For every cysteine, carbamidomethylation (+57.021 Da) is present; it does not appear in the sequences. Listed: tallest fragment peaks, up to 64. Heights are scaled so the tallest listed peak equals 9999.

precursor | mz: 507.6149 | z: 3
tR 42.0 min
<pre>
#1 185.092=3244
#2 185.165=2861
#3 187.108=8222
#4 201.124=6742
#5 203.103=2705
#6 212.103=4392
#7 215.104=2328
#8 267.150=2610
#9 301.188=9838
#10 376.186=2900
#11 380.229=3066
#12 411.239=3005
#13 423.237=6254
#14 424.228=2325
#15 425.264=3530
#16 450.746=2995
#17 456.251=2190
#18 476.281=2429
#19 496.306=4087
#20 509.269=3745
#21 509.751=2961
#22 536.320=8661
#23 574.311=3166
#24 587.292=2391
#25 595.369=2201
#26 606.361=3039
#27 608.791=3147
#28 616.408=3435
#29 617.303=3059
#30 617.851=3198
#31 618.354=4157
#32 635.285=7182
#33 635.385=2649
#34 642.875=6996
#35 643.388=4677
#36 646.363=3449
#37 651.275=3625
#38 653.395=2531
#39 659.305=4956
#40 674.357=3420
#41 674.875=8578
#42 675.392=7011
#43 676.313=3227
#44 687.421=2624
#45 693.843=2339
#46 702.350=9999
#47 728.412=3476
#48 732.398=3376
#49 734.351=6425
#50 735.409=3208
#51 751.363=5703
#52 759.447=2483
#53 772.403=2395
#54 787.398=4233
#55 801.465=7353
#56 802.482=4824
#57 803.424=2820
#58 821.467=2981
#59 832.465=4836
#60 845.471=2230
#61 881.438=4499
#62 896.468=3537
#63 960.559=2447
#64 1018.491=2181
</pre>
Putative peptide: ATGGPLKNM[Oxidation]VLFTR
Certainty: 0.99
Mods: oxidation on M9
Mass error: +3.1 ppm
Share of listed intensity explained: 23%
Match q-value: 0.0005
From protein: Thymocyte nuclear protein 1 (THYN1, Q9P016)
Neutral mass: 1519.823 Da
Order not shown by the fragments: A1-T2, P5-K7, N8-M9, F12-R14
Annotated peaks:
<pre>
#1 185.092=3244 "n/a"
#2 185.165=2861 "n/a"
#3 187.108=8222 "n/a"
#4 201.124=6742 "n/a"
#5 203.103=2705 "n/a"
#6 212.103=4392 "b3-H2O"
#7 215.104=2328 "n/a"
#8 267.150=2610 "n/a"
#9 301.188=9838 "n/a"
#10 376.186=2900 "n/a"
#11 380.229=3066 "n/a"
#12 411.239=3005 "n/a"
#13 423.237=6254 "y3"
#14 424.228=2325 "n/a"
#15 425.264=3530 "n/a"
#16 450.746=2995 "n/a"
#17 456.251=2190 "n/a"
#18 476.281=2429 "n/a"
#19 496.306=4087 "n/a"
#20 509.269=3745 "n/a"
#21 509.751=2961 "n/a"
#22 536.320=8661 "y4"
#23 574.311=3166 "n/a"
#24 587.292=2391 "n/a"
#25 595.369=2201 "n/a"
#26 606.361=3039 "n/a"
#27 608.791=3147 "n/a"
#28 616.408=3435 "n/a"
#29 617.303=3059 "n/a"
#30 617.851=3198 "y10²⁺"
#31 618.354=4157 "y5-NH3"
#32 635.285=7182 "n/a"
#33 635.385=2649 "y5"
#34 642.875=6996 "y12-CH4SO²⁺"
#35 643.388=4677 "n/a"
#36 646.363=3449 "y11²⁺"
#37 651.275=3625 "n/a"
#38 653.395=2531 "n/a"
#39 659.305=4956 "n/a"
#40 674.357=3420 "n/a"
#41 674.875=8578 "y12²⁺"
#42 675.392=7011 "n/a"
#43 676.313=3227 "n/a"
#44 687.421=2624 "n/a"
#45 693.843=2339 "n/a"
#46 702.350=9999 "n/a"
#47 728.412=3476 "n/a"
#48 732.398=3376 "n/a"
#49 734.351=6425 "n/a"
#50 735.409=3208 "n/a"
#51 751.363=5703 "n/a"
#52 759.447=2483 "n/a"
#53 772.403=2395 "n/a"
#54 787.398=4233 "n/a"
#55 801.465=7353 "n/a"
#56 802.482=4824 "n/a"
#57 803.424=2820 "n/a"
#58 821.467=2981 "n/a"
#59 832.465=4836 "y7-CH4SO"
#60 845.471=2230 "n/a"
#61 881.438=4499 "n/a"
#62 896.468=3537 "y7"
#63 960.559=2447 "y8-CH4SO"
#64 1018.491=2181 "n/a"
</pre>

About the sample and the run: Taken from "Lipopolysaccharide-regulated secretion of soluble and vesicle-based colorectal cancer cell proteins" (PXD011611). The sample material stems from Homo sapiens. The sample: health: colorectal cancer. The protein sample was treated with trypsin for digestion. Fragmentation: HCD; instrument: Q Exactive.